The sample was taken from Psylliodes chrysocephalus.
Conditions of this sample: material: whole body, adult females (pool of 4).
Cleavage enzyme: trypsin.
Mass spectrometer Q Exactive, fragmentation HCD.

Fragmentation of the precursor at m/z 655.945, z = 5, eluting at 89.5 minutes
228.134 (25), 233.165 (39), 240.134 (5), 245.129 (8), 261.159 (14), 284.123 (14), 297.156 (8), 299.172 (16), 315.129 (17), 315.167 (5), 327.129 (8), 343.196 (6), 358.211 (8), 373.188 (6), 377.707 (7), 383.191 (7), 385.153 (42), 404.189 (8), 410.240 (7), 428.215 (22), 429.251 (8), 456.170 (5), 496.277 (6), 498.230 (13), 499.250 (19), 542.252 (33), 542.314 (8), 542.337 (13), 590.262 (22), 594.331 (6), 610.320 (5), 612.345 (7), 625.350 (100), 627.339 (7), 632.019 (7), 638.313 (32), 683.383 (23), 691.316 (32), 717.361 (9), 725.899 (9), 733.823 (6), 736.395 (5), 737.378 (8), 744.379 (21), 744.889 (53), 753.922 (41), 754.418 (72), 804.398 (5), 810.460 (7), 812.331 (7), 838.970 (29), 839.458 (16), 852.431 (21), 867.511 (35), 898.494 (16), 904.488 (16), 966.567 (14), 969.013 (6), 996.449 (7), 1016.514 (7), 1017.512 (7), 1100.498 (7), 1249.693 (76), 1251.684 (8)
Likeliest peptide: NIAENLVEDGATLQMGIGSIPDAVLAALTNHK 0.90
Share of listed intensity explained: 56%
Cleavages seen: 15 of 31
Precursor neutral mass: 3274.689 Da
Order not fixed by the main ion series: N1-I2, L6-V7, E8-Q14, G18-I20, P21-A23, L28-K32
Explained peaks:
612.345	y5
683.383	y6
377.707	y7^2
867.511	y8
966.567	y9
1249.693	y12
625.350	y12^2
753.922	y15^2
810.460	y16^2
838.970	y17^2
904.488	y18^2
228.134	b2
299.172	b3
428.215	b4
542.252	b5
754.418	b7
594.331	y5-18
638.313	b6-17
736.395	b7-18
737.378	b7-17
284.123	internal PDA
315.129	internal AEN
315.167	internal GIGS
343.196	internal TLQ
373.188	internal LQM
383.191	internal PDAV
496.277	internal PDAVL